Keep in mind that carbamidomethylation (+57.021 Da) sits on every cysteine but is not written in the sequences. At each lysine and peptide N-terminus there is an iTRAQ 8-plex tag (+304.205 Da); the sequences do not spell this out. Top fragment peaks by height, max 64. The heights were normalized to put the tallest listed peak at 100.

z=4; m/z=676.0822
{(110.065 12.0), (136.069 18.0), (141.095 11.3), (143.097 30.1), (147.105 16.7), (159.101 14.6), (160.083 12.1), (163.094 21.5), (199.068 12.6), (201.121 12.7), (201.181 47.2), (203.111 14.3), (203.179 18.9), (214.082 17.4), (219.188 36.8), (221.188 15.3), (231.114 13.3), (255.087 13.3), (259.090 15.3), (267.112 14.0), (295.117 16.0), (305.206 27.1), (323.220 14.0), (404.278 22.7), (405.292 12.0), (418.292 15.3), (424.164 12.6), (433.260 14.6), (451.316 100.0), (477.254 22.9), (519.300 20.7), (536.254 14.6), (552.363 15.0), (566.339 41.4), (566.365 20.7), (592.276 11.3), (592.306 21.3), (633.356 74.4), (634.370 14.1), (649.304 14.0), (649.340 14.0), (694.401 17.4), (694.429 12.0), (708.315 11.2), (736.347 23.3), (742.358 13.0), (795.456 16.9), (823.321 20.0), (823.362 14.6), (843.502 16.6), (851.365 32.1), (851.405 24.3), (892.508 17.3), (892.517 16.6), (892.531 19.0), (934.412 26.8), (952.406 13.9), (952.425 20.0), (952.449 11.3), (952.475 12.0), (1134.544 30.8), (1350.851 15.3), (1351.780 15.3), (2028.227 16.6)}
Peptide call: GDDGSDTVTFM(+15.99)FESPTQDK
Confidence: confident
Mods: oxidation on M11
Chemical formula: C101[13C]14H177N27[15N]2O43S
Calculated monoisotopic mass: 2700.2686 Da
Error: +11.5 ppm
Bond coverage: 10 of 18
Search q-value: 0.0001
Neutral mass: 2700.300 Da
Residues whose order the peaks leave open: G1-D2, D3-G4, V8-S14
Fragment assignments:
451.316,y1
477.254,b2
566.339,y2
649.304,b4
694.401,y3
736.347,b5
795.456,y4
851.365,b6
892.508,y5
934.412,b7-H2O
952.425,b7
1134.544,b9-H2O

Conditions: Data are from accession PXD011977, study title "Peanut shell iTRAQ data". The biological material was derived from Arachis hypogaea. The sample: run type: fraction series; material: shell; extract: high-pH reversed-phase peptide fraction; itraq channels: mixed treatment conditions. For digestion, trypsin was used. The experiment used TripleTOF 5600 as its mass spectrometer.